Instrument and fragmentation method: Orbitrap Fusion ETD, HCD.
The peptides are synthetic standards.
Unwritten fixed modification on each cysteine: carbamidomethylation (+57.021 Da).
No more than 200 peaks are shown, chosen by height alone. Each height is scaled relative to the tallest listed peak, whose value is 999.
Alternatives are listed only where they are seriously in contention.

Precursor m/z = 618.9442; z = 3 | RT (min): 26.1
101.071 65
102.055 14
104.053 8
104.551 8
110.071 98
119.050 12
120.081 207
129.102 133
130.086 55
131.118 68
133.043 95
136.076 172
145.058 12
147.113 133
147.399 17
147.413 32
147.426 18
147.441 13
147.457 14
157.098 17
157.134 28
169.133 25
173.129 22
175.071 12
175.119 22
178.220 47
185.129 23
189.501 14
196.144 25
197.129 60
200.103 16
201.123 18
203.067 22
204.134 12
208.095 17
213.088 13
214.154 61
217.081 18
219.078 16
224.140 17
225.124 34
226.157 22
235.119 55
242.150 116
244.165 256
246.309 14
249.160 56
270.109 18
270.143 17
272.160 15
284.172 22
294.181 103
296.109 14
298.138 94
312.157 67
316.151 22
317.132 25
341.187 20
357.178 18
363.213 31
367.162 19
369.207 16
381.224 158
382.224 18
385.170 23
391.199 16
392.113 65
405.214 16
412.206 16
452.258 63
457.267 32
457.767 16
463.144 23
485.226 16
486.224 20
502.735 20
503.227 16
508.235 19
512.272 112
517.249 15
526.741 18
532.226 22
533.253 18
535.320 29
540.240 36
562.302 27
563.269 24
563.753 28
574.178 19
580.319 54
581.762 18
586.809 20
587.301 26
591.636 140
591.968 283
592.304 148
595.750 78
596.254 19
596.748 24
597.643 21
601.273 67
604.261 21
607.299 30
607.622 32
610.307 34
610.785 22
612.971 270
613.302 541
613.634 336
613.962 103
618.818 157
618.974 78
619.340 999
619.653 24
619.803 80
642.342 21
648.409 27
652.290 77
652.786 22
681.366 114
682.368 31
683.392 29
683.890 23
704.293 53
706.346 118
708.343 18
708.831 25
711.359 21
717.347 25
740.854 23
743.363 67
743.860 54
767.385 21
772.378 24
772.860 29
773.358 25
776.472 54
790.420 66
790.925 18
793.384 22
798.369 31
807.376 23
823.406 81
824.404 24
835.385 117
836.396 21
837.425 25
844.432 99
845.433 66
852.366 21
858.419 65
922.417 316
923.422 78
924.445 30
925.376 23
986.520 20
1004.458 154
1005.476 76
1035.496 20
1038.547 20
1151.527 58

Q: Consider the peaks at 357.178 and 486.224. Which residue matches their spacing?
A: Subtraction gives 129.046, which matches the residue mass of glutamate (E) (129.043).

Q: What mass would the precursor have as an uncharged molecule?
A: Take the m/z, subtract 1.00728, multiply what remains by 3, and you get 1853.811 Da.

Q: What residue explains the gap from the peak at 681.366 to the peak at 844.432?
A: The two peaks differ by 163.066; this matches tyrosine (Y), residue mass 163.063.

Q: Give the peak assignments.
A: y1 +K (147.11), y2 +H (284.17), y3 +P (381.22), y4 +A (452.26), y5 +Q (580.32), y6 +T (681.37), y6++ (341.19), y7 +Y (844.43), y8 +C (1004.46), y8++ (502.74), y9 +F (1151.53), b2 +LQ (242.15), b3 +D (357.18), b4 +E (486.22), b6 +M[+15.9949]A (704.29), y1-H2O (129.10), y1-NH3 (130.09), y3-H2O (363.21), b2-H2O (224.14), b2-NH3 (225.12), a2 (214.15), int(DEM[+15.9949]) (392.11), int(DEM[+15.9949]A) (463.14), Q immonium (101.07), E immonium (102.06), M immonium (104.05), H immonium (110.07), F immonium (120.08), C(cam) immonium (133.04), Y immonium (136.08), y3 isotope (382.22), y6 isotope (682.37), y7 isotope (845.43), y8 isotope (1005.48)

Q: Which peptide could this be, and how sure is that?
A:
1. LQDEM[+15.9949]AFCYTQAPHK | 0.99

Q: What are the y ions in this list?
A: y1, y2, y3, y4, y5, y6, y7, y8 and y9.

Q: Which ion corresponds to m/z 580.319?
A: Identity of m/z 580.319: y5 - the last 5 residues (QAPHK), charge 1+.